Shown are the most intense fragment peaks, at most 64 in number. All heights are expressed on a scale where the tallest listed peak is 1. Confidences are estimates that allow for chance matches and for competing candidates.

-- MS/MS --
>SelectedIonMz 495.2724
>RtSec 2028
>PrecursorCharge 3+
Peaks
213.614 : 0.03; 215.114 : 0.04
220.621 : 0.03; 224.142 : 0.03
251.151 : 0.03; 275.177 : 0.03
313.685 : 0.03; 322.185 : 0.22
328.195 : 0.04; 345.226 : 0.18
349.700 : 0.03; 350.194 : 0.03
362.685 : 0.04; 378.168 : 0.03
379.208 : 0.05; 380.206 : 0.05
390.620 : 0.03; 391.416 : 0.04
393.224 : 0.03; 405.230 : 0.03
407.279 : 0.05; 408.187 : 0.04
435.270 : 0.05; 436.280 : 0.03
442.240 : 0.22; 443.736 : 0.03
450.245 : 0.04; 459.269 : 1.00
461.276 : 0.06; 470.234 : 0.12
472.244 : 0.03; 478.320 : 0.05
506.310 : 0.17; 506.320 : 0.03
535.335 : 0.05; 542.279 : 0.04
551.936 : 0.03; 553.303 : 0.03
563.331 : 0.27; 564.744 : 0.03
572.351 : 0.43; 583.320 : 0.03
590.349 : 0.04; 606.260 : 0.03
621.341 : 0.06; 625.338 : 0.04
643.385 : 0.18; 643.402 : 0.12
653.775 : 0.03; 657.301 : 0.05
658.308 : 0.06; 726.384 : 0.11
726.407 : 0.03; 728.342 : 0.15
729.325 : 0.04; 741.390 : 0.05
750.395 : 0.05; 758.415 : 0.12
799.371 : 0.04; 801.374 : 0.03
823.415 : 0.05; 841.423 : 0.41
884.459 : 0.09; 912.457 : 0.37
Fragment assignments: y2-NH3 (215.114); int HL (251.151); y6-NH3^2+ (313.685); b3 (322.185); y3-NH3 (328.195); y3 (345.226); int HLAG (379.208); int AHLA (393.224); a4 (407.279); b4 (435.270); y4-NH3 (442.240); y4 (459.269); b5 (506.310); a6 (535.335); b6 (563.331); y5 (572.351); y6 (643.385); b7 (726.384); y7-NH3 (741.390); y7 (758.415); b8-H2O (823.415); b8 (841.423); a9 (884.459); b9 (912.457)
Assignment: IAHLAGYDAINIGR
Certainty: very strong, 99%
Mods: none
Elemental formula: C66H106N20O19
Mass error: +0.7 ppm
Intensity explained: 71%
Bond coverage: 9 of 13
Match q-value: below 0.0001
Source protein: PurR-family transcriptional regulator (CCNA_00609, A0A0H3C549)
Residues: 191-204
Organism: Caulobacter vibrioides
Precursor neutral mass: 1482.795 Da
Order not fixed by the main ion series: I1-H3, I12-R14

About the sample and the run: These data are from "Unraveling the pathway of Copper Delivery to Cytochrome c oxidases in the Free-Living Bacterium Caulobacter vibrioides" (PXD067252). Taxonomy: Caulobacter vibrioides NA1000. The digesting enzyme was trypsin. What were the spectra measured on? timsTOF Pro.